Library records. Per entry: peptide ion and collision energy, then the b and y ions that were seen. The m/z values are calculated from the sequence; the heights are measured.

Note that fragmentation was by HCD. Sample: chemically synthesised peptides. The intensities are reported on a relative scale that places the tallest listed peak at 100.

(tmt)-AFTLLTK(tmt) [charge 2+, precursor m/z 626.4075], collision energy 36
301.207 100 b1
376.276 61 y1
448.276 59 b2
477.323 84 y2
549.323 69 b3
590.407 72 y3
662.407 78 b4
703.492 42 y4
775.492 64 b5
804.539 55 y5
876.539 25 b6
951.608 61 y6

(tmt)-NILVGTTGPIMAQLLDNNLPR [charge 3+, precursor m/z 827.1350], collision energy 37
175.119 41 y1
272.172 71 y2
344.213 11 b1
457.297 27 b2
570.381 65 b3
613.342 54 y5
669.450 92 b4
726.471 38 b5
728.369 54 y6
841.453 85 y7
928.567 30 b7
954.537 61 y8
985.588 100 b8
1082.595 41 y9
1153.632 67 y10
1195.725 27 b10
1284.673 29 y11
1326.765 15 b11
1397.757 15 y12
1494.810 22 y13

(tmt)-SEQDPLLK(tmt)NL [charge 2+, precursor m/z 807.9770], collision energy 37
317.202 15 b1
446.245 20 b2
574.303 13 b3
603.403 22 y3
685.408 16 b8++
689.330 100 b4
716.487 11 y4
742.430 10 b9++
786.383 3 b5
829.571 2 y5
899.467 10 b6
926.624 48 y6
1012.551 7 b7
1041.651 3 y7
1169.709 2 y8
1298.752 2 y9

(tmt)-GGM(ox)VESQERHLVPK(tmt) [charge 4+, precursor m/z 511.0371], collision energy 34
237.168 29 y2++
344.213 5 b2
376.276 17 y1
452.889 19 b10+++
473.328 100 y2
489.824 1 y6++
490.584 11 b11+++
491.249 17 b3
523.607 4 b12+++
554.345 2 y7++
572.397 7 y3
590.317 8 b4
610.301 14 b9++
618.375 3 y8++
661.891 17 y9++
678.830 55 b10++
719.360 2 b5
726.412 6 y10++
735.372 14 b11++
784.906 6 b12++

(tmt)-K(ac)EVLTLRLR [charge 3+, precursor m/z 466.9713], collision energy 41
175.119 35 y1
265.163 13 b2++
279.198 5 y4++
288.203 15 y2
329.722 7 y5++
371.239 3 b4++
400.276 41 b1
435.798 11 y7++
500.319 9 y8++
529.318 100 b2
556.355 8 b7++
628.387 55 b3
658.436 8 y5
741.471 7 b4
771.520 6 y6
842.518 4 b5

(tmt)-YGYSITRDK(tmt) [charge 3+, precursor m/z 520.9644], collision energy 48
324.206 4 y3++
376.276 100 y1
393.234 36 b1
450.255 89 b2
474.787 5 y6++
491.303 45 y2
535.795 3 b7++
584.830 8 y8++
593.309 8 b8++
613.318 93 b3
700.350 76 b4
748.451 3 y4
813.434 7 b5
914.482 6 b6
948.568 3 y6

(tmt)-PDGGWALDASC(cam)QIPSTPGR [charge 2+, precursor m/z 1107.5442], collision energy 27
175.119 3 y1
232.140 1 y2
329.193 26 y3
430.241 6 y4
442.250 100 b2
499.271 5 b3
517.273 4 y5
556.293 8 b4
614.326 73 y6
727.410 6 y7
742.372 15 b5
813.409 12 b6
855.468 3 y8
926.493 13 b7
1015.499 4 y9
1041.520 65 b8
1102.531 7 y10
1112.557 7 b9
1173.568 52 y11
1199.589 5 b10
1288.595 9 y12
1359.620 1 b11
1401.679 5 y13
1472.716 5 y14
1487.679 6 b12
1600.763 16 b13
1772.839 12 y17

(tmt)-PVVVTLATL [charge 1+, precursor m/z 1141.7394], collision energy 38
327.223 4 b1
426.291 90 b2
525.360 100 b3
624.428 56 b4
725.476 46 b5
838.560 13 b6
909.597 11 b7
1010.645 1 b8

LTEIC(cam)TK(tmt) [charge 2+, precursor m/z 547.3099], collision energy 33
215.139 22 b2
344.182 21 b3
376.276 32 y1
477.323 49 y2
637.354 100 y3
750.438 29 y4
879.481 20 y5

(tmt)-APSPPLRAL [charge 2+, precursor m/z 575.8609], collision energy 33
132.102 2 y1
203.139 5 y2
301.207 100 b1
333.719 5 y6++
359.240 2 y3
398.260 2 b2
425.761 2 y8++
474.795 41 b7++
485.292 28 b3
510.314 11 b8++
569.377 3 y5
666.430 10 y6
753.462 4 y7
792.482 6 b6
850.515 83 y8

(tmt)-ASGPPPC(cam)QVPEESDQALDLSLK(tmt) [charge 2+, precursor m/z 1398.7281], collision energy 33
301.207 18 b1
376.276 59 y1
388.239 25 b2
445.261 60 b3
489.360 28 y2
542.314 47 b4
576.392 43 y3
639.366 6 b5
689.476 86 y4
804.503 27 y5
896.450 12 b7
917.587 14 y6
988.624 12 y7
1024.508 57 b8
1116.683 32 y8
1123.577 100 b9
1128.075 19 y18++
1176.601 46 y19++
1205.112 10 y20++
1231.710 6 y9
1248.628 4 y21++
1318.742 12 y10
1349.672 6 b11
1447.784 6 y11
1478.715 5 b12
1565.747 2 b13
1673.880 39 y13
1680.774 6 b14
1772.948 4 y14

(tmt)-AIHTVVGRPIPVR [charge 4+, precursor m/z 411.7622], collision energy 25
175.119 13 y1
276.179 48 b3++
291.192 2 y5++
301.207 11 b1
326.703 30 b4++
355.224 7 b8+++
365.233 2 y10+++
371.240 12 y3
376.237 4 b5++
397.753 14 y7++
410.919 6 y11+++
414.291 59 b2
425.270 4 b10+++
425.771 2 b6++
447.288 76 y8++
457.621 1 b11+++
490.643 3 b12+++
496.822 71 y9++
547.346 100 y10++
551.350 15 b3
581.377 16 y5
615.875 3 y11++
637.401 3 b10++